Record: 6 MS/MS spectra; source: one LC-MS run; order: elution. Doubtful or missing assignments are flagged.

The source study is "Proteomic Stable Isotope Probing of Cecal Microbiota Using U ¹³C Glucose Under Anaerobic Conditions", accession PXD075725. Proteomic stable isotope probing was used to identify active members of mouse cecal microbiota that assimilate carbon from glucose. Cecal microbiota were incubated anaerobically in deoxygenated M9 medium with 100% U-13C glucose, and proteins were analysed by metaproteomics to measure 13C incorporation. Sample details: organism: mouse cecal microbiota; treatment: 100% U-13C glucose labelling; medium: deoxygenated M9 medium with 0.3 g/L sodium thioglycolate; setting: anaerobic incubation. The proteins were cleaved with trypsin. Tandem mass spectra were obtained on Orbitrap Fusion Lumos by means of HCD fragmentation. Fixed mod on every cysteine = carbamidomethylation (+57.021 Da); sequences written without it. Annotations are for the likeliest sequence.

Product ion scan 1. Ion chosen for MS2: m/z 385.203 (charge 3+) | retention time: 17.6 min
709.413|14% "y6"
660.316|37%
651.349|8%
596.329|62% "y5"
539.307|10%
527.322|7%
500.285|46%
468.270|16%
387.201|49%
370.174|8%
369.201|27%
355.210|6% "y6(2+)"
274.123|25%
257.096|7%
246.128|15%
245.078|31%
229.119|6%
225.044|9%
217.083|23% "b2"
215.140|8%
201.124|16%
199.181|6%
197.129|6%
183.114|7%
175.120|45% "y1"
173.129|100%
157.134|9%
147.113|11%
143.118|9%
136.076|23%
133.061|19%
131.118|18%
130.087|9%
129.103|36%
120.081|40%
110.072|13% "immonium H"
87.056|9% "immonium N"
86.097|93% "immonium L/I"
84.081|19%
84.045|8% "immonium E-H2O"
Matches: {"ESDIIVNAHR": "low"}

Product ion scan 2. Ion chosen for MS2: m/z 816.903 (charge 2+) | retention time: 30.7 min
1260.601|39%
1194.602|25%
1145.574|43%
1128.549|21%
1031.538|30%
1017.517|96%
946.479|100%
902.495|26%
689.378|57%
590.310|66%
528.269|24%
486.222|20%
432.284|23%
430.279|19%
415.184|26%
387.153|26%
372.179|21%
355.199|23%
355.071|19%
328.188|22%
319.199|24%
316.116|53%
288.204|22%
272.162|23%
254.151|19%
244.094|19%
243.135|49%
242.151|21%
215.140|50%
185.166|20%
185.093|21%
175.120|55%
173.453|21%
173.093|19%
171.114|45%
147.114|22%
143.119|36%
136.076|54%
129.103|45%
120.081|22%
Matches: unknown

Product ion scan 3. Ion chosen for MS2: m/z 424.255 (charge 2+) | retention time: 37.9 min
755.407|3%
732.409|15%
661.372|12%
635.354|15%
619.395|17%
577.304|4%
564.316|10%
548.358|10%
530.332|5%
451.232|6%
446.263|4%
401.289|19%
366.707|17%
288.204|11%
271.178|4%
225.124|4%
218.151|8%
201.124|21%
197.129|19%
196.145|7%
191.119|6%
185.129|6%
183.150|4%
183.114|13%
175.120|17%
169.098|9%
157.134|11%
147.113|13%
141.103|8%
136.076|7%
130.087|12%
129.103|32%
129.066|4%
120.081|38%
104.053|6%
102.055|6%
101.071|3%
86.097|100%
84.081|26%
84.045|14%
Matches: unassigned

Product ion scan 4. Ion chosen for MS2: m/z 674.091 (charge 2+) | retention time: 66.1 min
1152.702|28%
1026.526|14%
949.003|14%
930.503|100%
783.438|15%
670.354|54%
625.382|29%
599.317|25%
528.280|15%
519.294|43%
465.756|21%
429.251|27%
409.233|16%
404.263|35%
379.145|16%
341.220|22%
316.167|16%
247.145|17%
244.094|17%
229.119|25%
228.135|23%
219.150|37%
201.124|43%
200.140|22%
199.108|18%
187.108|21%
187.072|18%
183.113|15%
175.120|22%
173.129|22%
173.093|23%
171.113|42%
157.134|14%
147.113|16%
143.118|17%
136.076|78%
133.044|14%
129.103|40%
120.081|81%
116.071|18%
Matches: no confident match

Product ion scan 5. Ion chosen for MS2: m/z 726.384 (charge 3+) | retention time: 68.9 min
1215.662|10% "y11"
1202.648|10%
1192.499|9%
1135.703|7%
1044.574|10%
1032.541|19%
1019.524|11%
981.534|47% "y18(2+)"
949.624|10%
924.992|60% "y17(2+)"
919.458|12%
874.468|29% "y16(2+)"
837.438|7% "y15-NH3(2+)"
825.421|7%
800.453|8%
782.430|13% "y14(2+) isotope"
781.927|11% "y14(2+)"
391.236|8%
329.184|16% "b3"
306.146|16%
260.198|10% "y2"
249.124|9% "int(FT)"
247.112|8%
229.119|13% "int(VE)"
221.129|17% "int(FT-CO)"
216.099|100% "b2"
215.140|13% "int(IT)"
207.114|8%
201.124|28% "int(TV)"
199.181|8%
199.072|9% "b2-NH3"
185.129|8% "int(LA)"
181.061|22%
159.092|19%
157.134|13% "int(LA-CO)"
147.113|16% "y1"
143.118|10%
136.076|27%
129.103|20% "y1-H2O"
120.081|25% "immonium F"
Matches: {"SQITGQFTVEDAKDLANVLK": "high"}
Modified residues: none; Calculated monoisotopic mass: 2176.1376 Da; Bonds covered: 7 of 19

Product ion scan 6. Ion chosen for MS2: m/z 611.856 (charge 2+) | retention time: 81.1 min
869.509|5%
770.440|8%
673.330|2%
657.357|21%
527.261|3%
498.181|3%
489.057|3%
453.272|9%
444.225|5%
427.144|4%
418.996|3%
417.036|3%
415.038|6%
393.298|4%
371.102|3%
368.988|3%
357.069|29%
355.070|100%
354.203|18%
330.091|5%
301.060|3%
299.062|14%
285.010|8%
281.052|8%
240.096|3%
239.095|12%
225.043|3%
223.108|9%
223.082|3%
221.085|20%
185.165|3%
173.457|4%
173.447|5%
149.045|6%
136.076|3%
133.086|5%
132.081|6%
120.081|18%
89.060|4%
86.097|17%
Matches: unassigned